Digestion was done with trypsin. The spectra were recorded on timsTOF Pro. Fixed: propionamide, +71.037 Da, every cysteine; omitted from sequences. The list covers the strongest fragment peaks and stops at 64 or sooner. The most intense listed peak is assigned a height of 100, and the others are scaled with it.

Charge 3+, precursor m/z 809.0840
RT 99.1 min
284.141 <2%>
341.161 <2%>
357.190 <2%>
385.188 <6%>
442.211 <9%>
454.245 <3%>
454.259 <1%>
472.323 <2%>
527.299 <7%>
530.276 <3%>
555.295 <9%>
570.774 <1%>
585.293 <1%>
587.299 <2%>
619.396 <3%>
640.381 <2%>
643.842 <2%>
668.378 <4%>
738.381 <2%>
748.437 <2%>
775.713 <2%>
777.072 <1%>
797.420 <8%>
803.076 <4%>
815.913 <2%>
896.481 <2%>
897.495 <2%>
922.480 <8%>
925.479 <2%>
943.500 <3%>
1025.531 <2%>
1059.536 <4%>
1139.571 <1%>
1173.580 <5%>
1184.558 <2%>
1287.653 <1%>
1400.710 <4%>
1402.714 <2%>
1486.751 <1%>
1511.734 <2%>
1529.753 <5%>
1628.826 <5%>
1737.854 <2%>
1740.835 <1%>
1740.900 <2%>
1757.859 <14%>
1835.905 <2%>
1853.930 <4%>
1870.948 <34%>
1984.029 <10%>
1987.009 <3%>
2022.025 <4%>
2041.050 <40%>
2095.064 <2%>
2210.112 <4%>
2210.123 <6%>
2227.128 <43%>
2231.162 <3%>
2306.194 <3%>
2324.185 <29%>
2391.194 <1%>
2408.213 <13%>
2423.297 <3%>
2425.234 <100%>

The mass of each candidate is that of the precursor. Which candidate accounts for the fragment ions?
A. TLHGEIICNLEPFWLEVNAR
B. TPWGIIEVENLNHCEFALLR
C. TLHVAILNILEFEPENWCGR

It is B, TPWGIIEVENLNHCEFALLR. Totals of matched b and y ions: 1 for A, 26 for B and 1 for C.

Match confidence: 99%
Interpreted peaks:
y4: 472.323
y5: 619.396
y6: 748.437
y7: 922.480
y8: 1059.536
y8++: 530.276
y9: 1173.580
y9++: 587.299
y10++: 643.842
y11: 1400.710
y12: 1529.753
y13: 1628.826
y14: 1757.859
y15: 1870.948
y16: 1984.029
y17: 2041.050
y18: 2227.128
y19: 2324.185
b3: 385.188
b4: 442.211
b5: 555.295
b6: 668.378
b7: 797.420
b8: 896.481
b9: 1025.531
b10: 1139.571
y12-H2O: 1511.734
y14-NH3: 1740.835
y15-NH3: 1853.930
y18-NH3: 2210.112
y19-H2O: 2306.194
b13-NH3: 1486.751
a3: 357.190
a5: 527.299
a6: 640.381
p-H2O+++: 803.076
p: 2425.234
int. PW: 284.141
int. PWG: 341.161
int. PWGI: 454.245